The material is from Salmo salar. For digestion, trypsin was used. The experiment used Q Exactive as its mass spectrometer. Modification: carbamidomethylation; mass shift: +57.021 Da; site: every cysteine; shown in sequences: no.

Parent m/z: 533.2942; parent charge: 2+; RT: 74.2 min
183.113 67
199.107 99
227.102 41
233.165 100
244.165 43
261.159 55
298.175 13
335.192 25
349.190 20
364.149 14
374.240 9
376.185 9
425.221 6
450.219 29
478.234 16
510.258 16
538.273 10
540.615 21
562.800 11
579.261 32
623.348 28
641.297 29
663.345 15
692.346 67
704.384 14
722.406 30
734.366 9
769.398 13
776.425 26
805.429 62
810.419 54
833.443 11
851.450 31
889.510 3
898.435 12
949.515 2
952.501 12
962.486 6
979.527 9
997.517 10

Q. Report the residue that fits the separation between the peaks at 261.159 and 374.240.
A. A difference of 113.081 is observed; it matches leucine or isoleucine (L/I), residue mass 113.084.

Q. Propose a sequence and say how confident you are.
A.
1) LFILEDSTK (0.99)

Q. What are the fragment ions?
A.
a(2)	233.165
b(2)	261.159
y(3)	335.192
b(3)	374.240
y(4)	450.219
y(5)	579.261
y(6)	692.346
y(7)	805.429
y(8)	952.501

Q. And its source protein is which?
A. Alpha-1-antitrypsin homolog (LOC106608112, A0A1S3SAE4), residues 404 to 412.

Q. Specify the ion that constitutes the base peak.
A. The signal at m/z 233.165 is annotated a(2): the first 2 residues (LF), charge 1+, minus CO.

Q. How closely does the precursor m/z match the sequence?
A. Expected m/z 533.2950; deviation -1.4 ppm.